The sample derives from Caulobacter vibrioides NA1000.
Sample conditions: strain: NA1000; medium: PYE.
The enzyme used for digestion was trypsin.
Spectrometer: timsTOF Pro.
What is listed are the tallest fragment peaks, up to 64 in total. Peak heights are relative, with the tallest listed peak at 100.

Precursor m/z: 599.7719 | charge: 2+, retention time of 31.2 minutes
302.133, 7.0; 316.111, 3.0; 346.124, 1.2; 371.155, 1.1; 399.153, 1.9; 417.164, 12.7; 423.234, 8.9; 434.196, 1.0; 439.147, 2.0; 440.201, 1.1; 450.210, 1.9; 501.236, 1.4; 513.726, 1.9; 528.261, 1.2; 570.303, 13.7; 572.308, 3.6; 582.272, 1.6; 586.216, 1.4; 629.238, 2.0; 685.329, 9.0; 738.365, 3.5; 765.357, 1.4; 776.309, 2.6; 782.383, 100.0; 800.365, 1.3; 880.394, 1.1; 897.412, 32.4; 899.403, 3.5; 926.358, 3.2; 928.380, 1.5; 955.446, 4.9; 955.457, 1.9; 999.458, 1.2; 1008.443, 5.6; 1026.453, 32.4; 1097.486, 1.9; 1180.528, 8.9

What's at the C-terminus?
Residue: arginine (R).

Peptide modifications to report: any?
None.

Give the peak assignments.
* 302.133 = b3
* 316.111 = int AED
* 399.153 = b4-H2O
* 417.164 = b4
* 423.234 = y3
* 440.201 = y7-H2O^2
* 513.726 = y8^2
* 570.303 = y4
* 629.238 = b6
* 685.329 = y5
* 765.357 = y6-NH3
* 776.309 = b7
* 782.383 = y6
* 880.394 = y7-NH3
* 897.412 = y7
* 1008.443 = y8-H2O
* 1026.453 = y8
* 1097.486 = y9

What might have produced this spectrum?
TAEDPDFFTR [99%]

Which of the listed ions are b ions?
b3, b4, b6 and b7.

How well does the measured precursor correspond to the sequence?
That is an error of -0.8 ppm, since the calculated m/z is 599.7724.